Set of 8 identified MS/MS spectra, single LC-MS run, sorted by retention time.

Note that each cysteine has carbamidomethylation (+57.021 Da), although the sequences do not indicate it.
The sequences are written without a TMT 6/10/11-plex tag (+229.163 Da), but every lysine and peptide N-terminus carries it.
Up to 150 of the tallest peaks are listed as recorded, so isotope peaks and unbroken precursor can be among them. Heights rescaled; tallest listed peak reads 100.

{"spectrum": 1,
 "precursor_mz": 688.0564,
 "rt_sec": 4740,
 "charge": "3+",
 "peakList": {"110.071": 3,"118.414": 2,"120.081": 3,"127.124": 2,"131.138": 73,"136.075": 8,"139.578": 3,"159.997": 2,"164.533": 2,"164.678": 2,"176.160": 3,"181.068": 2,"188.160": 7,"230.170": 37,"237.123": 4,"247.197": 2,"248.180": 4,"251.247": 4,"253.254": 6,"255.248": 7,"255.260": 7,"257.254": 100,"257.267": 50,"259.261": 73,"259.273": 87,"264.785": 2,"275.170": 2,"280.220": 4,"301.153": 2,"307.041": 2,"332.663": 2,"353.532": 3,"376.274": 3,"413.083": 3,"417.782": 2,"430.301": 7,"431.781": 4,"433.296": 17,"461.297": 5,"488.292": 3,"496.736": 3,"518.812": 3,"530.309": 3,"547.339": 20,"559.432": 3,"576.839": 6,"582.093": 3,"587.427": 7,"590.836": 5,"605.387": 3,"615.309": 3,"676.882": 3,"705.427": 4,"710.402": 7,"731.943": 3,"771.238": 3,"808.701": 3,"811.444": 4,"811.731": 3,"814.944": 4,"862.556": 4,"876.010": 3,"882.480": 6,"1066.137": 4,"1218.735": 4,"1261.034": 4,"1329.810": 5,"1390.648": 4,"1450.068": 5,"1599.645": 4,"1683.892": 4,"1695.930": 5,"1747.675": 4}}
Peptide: KFQSSGSATYNGK
Match confidence: good
Formula: C83[13C]12H151N20[15N]3O27
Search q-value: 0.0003
Annotated peaks:
131.138	tag reporter
230.170	tag ion
547.339	y3
433.296	y2
136.075	Y immonium
710.402	y4
587.427	b1
882.480	y6
590.836	b7++
862.556	b3
431.781	b3++
811.444	y5
559.432	a1
530.309	y3-NH3
676.882	b9++
518.812	b5++
120.081	F immonium
376.274	y1
127.124	tag reporter

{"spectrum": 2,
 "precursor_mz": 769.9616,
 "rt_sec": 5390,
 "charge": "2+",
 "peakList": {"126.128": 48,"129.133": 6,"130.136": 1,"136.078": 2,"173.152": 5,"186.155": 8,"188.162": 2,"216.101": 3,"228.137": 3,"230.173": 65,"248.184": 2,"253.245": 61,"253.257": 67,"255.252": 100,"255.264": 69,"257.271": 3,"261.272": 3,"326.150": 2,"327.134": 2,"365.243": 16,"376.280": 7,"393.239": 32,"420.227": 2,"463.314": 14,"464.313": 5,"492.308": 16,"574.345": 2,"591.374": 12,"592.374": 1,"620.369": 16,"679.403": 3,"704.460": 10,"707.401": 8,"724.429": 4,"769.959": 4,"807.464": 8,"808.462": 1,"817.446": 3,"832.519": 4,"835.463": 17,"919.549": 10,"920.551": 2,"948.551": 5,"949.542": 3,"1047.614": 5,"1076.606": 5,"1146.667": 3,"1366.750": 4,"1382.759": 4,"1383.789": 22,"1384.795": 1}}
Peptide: YVQSQLQSK
Match confidence: good
Formula: C63[13C]8H117N15[15N]2O20
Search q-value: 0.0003
From protein: Vitellogenin (MGAL_10B083961, A0A8B6F3S5)
Species: Mytilus galloprovincialis
Annotated peaks:
230.173	tag ion
126.128	tag reporter
393.239	b1
835.463	b5
620.369	b3
492.308	b2
365.243	a1
463.314	y2
591.374	y3
919.549	y6
704.460	y4
807.464	a5
707.401	b4
376.280	y1
129.133	tag reporter
464.313	y2 M+1
1047.614	y7
948.551	b6
1076.606	b7
769.959	parent++
832.519	y5
817.446	b5-H2O
679.403	a4
574.345	y3-NH3
136.078	Y immonium
920.551	a6
130.136	tag reporter
592.374	y3 M+1
808.462	a5 M+1

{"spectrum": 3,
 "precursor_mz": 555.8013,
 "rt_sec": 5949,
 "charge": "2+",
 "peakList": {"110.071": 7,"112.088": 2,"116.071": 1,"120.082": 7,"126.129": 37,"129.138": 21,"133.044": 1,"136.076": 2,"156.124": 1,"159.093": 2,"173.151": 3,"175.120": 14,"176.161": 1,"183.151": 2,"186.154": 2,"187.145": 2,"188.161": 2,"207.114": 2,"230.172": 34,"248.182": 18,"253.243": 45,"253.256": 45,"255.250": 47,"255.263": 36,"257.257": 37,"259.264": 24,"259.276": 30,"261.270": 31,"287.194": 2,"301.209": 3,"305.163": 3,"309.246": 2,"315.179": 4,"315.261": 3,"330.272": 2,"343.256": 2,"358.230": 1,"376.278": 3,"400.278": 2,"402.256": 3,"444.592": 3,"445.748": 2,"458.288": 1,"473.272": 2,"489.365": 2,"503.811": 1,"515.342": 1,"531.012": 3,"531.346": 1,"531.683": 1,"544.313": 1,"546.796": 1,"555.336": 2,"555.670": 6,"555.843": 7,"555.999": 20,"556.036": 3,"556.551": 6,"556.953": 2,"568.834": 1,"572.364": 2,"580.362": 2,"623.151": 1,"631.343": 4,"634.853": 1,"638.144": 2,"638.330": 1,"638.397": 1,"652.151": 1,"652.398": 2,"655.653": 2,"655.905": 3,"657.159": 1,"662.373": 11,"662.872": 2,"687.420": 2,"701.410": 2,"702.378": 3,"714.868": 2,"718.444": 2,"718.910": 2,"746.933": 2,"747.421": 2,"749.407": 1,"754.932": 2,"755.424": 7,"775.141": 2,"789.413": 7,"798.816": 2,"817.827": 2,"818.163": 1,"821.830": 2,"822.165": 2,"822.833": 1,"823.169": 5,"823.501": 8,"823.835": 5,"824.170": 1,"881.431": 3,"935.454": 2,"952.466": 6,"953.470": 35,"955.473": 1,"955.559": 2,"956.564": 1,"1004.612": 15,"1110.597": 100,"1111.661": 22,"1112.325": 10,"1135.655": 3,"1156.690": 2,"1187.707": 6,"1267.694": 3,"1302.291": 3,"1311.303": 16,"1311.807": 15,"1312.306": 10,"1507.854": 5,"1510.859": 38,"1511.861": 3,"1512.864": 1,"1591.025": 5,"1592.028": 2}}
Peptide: GWASASFR
Match confidence: good
Formula: C48[13C]4H76N13[15N]O13
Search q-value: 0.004
Annotated peaks:
1110.597	parent
126.129	tag reporter
230.172	tag ion
129.138	tag reporter
175.120	y1
789.413	b6
120.082	F immonium
631.343	b4
702.378	b5
305.163	y2-NH3
287.194	b1
112.088	R-NH3 immonium
159.093	W immonium
473.272	b2
638.330	y6
546.796	parent-H2O++
544.313	b3

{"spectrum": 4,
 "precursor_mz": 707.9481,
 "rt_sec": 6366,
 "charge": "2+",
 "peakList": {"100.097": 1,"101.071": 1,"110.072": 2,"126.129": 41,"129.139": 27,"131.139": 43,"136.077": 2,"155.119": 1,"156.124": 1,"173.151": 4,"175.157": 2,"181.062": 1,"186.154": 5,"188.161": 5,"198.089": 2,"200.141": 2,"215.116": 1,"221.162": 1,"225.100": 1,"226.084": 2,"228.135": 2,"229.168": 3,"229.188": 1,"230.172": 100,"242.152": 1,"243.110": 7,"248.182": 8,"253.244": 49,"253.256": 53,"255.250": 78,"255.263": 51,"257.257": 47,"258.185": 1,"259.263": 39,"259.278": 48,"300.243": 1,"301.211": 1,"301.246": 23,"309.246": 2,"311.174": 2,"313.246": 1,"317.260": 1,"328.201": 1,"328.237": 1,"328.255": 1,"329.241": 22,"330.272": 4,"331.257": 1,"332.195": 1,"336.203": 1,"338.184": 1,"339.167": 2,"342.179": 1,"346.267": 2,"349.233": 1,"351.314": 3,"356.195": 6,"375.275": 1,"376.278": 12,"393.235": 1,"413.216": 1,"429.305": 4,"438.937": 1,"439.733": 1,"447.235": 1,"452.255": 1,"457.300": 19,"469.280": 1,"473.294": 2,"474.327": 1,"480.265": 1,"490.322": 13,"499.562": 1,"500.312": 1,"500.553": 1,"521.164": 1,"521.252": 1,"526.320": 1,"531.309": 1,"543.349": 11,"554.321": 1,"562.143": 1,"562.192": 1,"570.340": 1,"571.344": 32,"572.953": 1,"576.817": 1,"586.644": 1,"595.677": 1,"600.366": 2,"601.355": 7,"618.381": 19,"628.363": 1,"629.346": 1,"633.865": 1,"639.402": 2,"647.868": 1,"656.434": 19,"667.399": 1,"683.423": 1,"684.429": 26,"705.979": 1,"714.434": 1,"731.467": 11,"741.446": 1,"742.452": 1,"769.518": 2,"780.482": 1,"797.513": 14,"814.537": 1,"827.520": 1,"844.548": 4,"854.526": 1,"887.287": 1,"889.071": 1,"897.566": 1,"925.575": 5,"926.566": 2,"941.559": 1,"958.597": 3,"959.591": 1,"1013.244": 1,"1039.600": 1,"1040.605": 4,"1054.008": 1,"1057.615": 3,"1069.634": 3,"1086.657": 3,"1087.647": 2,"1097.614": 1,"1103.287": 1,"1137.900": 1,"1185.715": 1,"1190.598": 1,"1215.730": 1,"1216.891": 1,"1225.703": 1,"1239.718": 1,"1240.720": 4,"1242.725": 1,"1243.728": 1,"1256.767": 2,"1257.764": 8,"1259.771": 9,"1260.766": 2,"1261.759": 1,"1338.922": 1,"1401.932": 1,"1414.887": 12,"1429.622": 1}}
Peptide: VQNLIQNK
Match confidence: firm
Formula: C57[13C]8H113N15[15N]2O17
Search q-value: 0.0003
From protein: Vitellogenin (MGAL_10B083961, A0A8B6F3S5)
Species: Mytilus galloprovincialis
Annotated peaks:
230.172	tag ion
131.139	tag reporter
126.129	tag reporter
571.344	b3
129.139	tag reporter
684.429	b4
301.246	a1
329.241	b1
656.434	a4
457.300	b2
618.381	y3
797.513	b5
490.322	y2
376.278	y1
1414.887	parent
543.349	a3
731.467	y4
601.355	y3-NH3
356.195	QNL internal
925.575	b6
844.548	y5
429.305	a2
958.597	y6
1086.657	y7
1069.634	y7-NH3
769.518	a5
473.294	y2-NH3
941.559	y6-NH3
101.071	Q immonium
714.434	y4-NH3
667.399	b4-NH3
469.280	QNLI internal
780.482	b5-NH3
827.520	y5-NH3
554.321	b3-NH3

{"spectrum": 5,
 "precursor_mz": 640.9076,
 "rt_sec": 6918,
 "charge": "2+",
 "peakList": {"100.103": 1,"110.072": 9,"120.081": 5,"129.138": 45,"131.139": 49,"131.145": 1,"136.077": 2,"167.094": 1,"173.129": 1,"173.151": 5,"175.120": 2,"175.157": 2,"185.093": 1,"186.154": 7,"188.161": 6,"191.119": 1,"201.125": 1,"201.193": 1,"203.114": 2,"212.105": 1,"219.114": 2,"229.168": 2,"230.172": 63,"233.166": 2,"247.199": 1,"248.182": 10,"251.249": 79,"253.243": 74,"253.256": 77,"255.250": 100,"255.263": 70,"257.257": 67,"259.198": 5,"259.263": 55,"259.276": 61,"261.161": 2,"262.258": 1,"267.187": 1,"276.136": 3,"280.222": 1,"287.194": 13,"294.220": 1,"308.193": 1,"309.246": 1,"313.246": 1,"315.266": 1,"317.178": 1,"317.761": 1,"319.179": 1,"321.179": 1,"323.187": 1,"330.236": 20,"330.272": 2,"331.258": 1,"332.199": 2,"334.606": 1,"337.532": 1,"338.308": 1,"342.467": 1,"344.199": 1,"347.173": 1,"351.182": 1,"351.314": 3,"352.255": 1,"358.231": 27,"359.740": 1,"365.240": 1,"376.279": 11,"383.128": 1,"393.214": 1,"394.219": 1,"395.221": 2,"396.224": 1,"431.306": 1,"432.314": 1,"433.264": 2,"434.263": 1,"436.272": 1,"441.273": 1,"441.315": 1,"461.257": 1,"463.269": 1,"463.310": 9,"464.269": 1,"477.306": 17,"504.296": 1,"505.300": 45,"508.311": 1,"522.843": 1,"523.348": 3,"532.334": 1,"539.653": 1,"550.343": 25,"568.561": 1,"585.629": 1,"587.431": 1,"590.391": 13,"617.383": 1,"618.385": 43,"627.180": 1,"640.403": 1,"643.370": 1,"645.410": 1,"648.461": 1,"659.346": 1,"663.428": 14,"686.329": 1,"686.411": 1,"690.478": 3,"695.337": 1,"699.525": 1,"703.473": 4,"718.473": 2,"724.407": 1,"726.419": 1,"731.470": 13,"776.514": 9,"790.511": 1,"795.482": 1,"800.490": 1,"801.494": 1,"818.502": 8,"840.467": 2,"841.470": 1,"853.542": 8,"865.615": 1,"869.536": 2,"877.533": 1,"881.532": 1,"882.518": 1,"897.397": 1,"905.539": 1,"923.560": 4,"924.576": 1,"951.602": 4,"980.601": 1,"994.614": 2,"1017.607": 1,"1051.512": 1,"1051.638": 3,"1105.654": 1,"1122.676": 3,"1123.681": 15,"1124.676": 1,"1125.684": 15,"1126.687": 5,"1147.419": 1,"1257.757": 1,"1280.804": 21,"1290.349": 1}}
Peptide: GAFLISSK
Match confidence: firm
Formula: C54[13C]8H103N11[15N]2O15
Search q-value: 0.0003
From protein: CUB domain-containing protein (MGAL_10B088625, A0A8B6EH01)
Species: Mytilus galloprovincialis
Annotated peaks:
230.172	tag ion
131.139	tag reporter
129.138	tag reporter
505.300	b3
618.385	b4
358.231	b2
550.343	y3
1280.804	parent
330.236	a2
477.306	a3
663.428	y4
287.194	b1
590.391	a4
731.470	b5
376.279	y1
463.310	y2
776.514	y5
818.502	b6
259.198	a1
120.081	F immonium
703.473	a5
994.614	y7
332.199	AFL internal
905.539	b7
532.334	y3-H2O
131.145	tag reporter
790.511	a6
800.490	b6-H2O

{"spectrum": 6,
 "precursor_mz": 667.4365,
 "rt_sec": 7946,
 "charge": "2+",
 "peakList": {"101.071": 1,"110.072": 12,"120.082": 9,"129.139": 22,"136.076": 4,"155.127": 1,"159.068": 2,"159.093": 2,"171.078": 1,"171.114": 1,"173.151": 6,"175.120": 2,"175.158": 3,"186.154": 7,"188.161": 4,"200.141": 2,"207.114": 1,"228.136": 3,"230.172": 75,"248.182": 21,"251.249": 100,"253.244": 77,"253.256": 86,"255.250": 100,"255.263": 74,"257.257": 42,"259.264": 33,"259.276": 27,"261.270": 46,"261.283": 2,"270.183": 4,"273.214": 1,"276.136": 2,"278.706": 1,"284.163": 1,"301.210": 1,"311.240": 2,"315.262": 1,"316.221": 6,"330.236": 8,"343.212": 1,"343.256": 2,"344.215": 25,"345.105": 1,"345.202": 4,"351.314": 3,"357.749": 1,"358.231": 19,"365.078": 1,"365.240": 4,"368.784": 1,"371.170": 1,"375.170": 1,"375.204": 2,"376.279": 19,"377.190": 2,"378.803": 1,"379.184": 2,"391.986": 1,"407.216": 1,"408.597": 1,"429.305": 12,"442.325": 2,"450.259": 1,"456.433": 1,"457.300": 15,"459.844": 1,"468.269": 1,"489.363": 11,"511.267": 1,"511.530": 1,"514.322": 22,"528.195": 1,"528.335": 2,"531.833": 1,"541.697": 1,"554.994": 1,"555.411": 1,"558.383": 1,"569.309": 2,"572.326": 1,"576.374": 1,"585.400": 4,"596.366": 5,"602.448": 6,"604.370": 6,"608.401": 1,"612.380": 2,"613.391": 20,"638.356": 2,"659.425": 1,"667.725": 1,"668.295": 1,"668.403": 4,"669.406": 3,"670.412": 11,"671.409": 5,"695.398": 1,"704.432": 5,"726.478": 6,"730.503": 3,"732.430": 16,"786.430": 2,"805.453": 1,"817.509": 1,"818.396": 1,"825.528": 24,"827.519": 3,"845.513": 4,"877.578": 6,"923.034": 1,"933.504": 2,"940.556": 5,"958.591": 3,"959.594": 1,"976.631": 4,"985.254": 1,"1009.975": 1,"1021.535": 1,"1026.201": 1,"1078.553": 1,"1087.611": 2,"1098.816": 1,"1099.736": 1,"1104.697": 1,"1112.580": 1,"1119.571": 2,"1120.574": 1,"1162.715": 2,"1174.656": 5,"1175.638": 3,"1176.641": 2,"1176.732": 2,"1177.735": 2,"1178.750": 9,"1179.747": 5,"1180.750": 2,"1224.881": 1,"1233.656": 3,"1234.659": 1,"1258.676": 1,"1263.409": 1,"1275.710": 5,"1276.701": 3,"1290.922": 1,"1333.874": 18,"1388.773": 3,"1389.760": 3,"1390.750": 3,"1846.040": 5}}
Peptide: QVFQILK
Match confidence: good
Formula: C58[13C]8H110N12[15N]2O14
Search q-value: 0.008
From protein: Inositol 1,4,5-trisphosphate receptor (MGAL_10B034685, A0A8B6FUU9)
Species: Mytilus galloprovincialis
Annotated peaks:
230.172	tag ion
129.139	tag reporter
358.231	b1
376.279	y1
1333.874	parent
732.430	b4
457.300	b2
429.305	a2
489.363	y2
120.082	F immonium
330.236	a1
604.370	b3
877.578	y5
602.448	y3
704.432	a4
845.513	b5
958.591	b6
730.503	y4
576.374	a3
959.594	b6 M+1
101.071	Q immonium

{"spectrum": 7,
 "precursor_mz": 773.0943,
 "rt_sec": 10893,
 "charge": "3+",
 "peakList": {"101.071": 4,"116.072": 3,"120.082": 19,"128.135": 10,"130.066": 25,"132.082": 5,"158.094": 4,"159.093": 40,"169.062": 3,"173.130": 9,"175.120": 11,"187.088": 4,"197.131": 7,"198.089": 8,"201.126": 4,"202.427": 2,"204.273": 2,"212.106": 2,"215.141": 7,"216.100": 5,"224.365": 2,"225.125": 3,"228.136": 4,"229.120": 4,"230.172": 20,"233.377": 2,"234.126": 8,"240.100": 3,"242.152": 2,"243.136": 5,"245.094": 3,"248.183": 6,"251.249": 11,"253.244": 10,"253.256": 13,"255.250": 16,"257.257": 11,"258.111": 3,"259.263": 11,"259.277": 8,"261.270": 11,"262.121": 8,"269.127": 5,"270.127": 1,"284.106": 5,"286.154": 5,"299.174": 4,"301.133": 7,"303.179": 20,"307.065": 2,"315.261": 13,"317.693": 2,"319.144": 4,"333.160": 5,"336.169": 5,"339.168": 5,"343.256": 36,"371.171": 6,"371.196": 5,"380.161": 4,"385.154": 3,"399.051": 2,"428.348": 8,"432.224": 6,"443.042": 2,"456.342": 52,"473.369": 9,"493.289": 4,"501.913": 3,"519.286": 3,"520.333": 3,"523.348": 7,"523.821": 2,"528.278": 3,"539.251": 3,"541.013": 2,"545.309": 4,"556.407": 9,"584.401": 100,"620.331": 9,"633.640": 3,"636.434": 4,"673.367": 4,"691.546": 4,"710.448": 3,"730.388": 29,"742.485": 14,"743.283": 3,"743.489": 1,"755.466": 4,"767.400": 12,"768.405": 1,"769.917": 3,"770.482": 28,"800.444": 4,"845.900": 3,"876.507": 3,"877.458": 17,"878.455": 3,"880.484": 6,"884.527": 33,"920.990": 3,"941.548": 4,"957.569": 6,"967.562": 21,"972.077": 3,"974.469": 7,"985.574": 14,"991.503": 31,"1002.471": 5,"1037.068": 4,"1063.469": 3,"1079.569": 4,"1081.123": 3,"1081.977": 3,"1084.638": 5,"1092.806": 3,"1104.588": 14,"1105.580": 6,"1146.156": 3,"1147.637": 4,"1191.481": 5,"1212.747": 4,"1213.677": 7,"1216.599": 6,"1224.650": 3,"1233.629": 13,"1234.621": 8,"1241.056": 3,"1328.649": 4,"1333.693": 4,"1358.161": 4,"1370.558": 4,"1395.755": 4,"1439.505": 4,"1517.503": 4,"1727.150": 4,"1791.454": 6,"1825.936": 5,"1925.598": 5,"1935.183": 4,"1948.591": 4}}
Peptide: LIQWNTVEINFGQLEQR
Match confidence: firm
Formula: C102[13C]4H166N27[15N]O30
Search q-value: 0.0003
From protein: Uncharacterized protein (MGAL_10B060635, A0A8B6GB76)
Species: Mytilus galloprovincialis
Annotated peaks:
584.401	b3
456.342	b2
159.093	W immonium
343.256	b1
884.527	b5
991.503	y8
730.388	y6
770.482	b4
967.562	b6-H2O
303.179	y2
230.172	tag ion
120.082	F immonium
877.458	y7
1104.588	y9
985.574	b6
742.485	a4
1233.629	y10
315.261	a1
175.120	y1
128.135	tag reporter
173.130	TV-CO internal
556.407	a3
262.121	NF internal
234.126	NF-CO internal
428.348	a2
198.089	NT-H2O internal
1213.677	b8
974.469	y8-NH3
215.141	EI-CO internal
301.133	WN internal
1216.599	y10-NH3
432.224	y3
286.154	y2-NH3
1084.638	b7
371.196	QLE internal
333.160	FGQ internal
216.100	NT internal
243.136	EI internal
228.136	IN internal
673.367	y5
101.071	Q immonium
299.174	GQL internal
158.094	y1-NH3
201.126	TV internal
319.144	NFG internal
545.309	y4
229.120	VE internal
240.100	EQ-H2O internal
258.111	EQ internal
878.455	y7 M+1
528.278	y4-NH3
225.125	EI-H2O internal
242.152	IQ internal
743.489	a4 M+1
Probable second peptide in the scan: MSATFIGNSTAIQELFK [z=3] - b3 519.286, y2 523.348, b4 620.331, y3 636.434, b5 767.400, b6 880.484

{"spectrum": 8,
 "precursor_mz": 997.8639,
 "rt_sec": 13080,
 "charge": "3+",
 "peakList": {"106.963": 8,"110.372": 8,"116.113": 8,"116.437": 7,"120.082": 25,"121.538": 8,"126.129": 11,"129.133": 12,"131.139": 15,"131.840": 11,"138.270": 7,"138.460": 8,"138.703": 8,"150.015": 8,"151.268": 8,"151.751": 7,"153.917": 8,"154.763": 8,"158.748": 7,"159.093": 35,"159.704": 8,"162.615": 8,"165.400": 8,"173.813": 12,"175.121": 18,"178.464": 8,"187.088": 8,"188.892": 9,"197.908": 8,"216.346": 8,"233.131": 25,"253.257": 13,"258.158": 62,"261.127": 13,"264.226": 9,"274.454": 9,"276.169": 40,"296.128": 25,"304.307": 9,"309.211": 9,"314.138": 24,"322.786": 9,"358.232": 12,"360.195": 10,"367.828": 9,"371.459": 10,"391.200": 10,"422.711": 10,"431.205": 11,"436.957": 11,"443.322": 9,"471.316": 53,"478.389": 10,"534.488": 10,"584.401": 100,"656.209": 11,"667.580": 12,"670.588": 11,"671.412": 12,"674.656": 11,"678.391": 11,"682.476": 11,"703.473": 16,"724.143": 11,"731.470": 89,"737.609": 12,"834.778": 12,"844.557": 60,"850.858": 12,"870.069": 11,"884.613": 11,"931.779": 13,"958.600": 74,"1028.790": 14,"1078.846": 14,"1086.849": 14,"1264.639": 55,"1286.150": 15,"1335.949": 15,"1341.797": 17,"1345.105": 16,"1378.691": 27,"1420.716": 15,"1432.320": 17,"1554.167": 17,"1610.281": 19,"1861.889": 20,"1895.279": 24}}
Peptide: AGILFINPTDVGWNPYVQSWIDTR
Match confidence: good
Formula: C137[13C]4H208N33[15N]O38
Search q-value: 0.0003
Annotated peaks:
584.401	b4
731.470	b5
958.600	b7
258.158	y2-H2O
844.557	b6
1264.639	y10
471.316	b3
276.169	y2
159.093	W immonium
1378.691	y11
296.128	PTD-H2O internal
233.131	PY-CO internal
120.082	F immonium
314.138	PTD internal
175.121	y1
703.473	a5
131.139	tag reporter
261.127	PY internal
129.133	tag reporter
358.232	b2
126.129	tag reporter
391.200	y3
360.195	PYV internal
443.322	a3

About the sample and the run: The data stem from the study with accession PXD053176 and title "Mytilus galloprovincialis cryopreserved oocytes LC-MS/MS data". Taxonomy: Mytilus galloprovincialis. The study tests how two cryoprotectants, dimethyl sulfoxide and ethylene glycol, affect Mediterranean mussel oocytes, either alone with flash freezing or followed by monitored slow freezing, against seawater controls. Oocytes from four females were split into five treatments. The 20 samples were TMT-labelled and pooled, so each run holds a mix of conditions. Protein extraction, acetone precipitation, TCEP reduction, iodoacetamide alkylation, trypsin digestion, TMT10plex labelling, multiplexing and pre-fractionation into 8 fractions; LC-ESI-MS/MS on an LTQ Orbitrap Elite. Proteins were subjected to digestion with trypsin. Instrument of acquisition: LTQ Orbitrap Elite.